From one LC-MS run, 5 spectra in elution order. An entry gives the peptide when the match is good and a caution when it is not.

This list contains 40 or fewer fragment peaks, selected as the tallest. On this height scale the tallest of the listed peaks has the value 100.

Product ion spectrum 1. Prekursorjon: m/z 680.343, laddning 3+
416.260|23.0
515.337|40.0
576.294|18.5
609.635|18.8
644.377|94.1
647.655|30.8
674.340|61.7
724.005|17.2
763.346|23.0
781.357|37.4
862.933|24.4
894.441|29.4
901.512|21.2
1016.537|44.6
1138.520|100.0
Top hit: VNTH[Carbamidomethyl]ASNLEDEKEVLQR
Conf.: 70%
Other candidates: anything else, 30%
Precursor neutral mass: 2038.007 Da
Peak identities:
416.260 y3 +LQR
515.337 y4 +V
644.377 y5 +E
901.512 y7 +EK
1016.537 y8 +D
862.933 y14++
781.357 b7
894.441 b8 +L
1138.520 b10 +ED
763.346 b7-H2O
674.340 parent-H2O+++

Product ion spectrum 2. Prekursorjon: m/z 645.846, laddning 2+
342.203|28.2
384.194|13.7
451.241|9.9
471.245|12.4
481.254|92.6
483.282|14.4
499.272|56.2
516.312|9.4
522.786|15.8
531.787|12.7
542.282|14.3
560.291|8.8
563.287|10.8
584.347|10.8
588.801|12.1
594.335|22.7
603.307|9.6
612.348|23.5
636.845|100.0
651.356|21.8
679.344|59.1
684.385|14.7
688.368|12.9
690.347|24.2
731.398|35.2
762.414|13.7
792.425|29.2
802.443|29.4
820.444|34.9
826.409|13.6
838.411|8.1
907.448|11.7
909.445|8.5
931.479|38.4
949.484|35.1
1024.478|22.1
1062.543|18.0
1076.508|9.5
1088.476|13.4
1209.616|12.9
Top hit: DLLEAHIPP[Oxidation]GGR
Conf.: 70%
Other candidates: anything else, 30%
Precursor neutral mass: 1289.677 Da
Peak identities:
612.348 y6
820.444 y8 +AH
949.484 y9 +E
531.787 y10++ +L
342.203 b3 +DLL
471.245 b4 +E
542.282 b5 +A
679.344 b6 +H
792.425 b7 +I
931.479 y9-H2O
522.786 y10-H2O++
636.845 parent-H2O++

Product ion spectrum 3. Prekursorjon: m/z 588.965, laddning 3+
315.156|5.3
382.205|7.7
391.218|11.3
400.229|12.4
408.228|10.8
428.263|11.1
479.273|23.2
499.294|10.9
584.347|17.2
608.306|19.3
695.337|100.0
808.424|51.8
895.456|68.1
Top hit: VSAGLAENQSLSEAW[Trp->Kynurenin]AK
Conf.: 40%
Other candidates: anything else, 60%
Precursor neutral mass: 1763.873 Da
Peak identities:
408.228 y3 +W[Trp->Kynurenin]AK
608.306 y5 +EA
695.337 y6 +S
808.424 y7 +L
895.456 y8 +S
499.294 b6

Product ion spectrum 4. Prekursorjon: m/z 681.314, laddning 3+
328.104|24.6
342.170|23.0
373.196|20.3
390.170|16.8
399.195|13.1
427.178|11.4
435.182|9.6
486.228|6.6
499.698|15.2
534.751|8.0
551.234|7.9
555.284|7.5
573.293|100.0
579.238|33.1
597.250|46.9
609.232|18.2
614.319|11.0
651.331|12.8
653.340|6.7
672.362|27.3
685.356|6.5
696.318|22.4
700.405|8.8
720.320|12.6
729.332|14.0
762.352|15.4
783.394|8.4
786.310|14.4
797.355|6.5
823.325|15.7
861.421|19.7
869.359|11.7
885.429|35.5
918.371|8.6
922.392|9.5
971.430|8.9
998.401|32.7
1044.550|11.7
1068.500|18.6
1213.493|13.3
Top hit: NNLGWPYEPFQVPDDVK + an aluminium ion in place of three protons (+23.958 Da) (site open)
Conf.: 40%
Other candidates: anything else, 60%
Precursor neutral mass: 2040.920 Da
Peak identities:
597.250 y5
696.318 y6 +V
971.430 y8 +FQ
486.228 y8++
1068.500 y9 +P
534.751 y9++
729.332 y12++ +PYE
399.195 b4
579.238 y5-H2O
720.320 y12-H2O++
390.170 PYE internal
762.352 PYEPFQ internal

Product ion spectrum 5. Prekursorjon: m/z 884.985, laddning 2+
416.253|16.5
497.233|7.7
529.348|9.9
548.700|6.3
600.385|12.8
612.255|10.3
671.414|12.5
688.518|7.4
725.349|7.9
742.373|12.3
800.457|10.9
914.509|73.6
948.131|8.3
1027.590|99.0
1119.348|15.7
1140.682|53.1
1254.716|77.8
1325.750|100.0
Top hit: SGADLANLLNEAAILAGR
Conf.: 99%
Modified residues: none
Explained intensity: 90%
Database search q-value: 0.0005
Precursor neutral mass: 1767.955 Da
Order taken from the database: S1-L5, I14-R18
Peak identities:
529.348 y5
600.385 y6 +A
671.414 y7 +A
800.457 y8 +E
914.509 y9 +N
1027.590 y10 +L
1140.682 y11 +L
1254.716 y12 +N
1325.750 y13 +A
742.373 b8
497.233 b6-H2O
612.255 b7-NH3
725.349 b8-NH3

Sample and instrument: Organism of origin: Arabidopsis thaliana. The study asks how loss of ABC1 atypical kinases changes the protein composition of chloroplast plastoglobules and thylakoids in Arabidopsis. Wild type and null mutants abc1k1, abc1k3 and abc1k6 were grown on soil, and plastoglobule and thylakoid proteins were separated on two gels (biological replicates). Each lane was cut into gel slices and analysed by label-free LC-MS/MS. Sample details: strain: Col-0; time: 2.5 weeks growth; medium: soil, 16 hour photoperiod. The digest was prepared with trypsin. Tandem mass spectra were obtained on Q Exactive.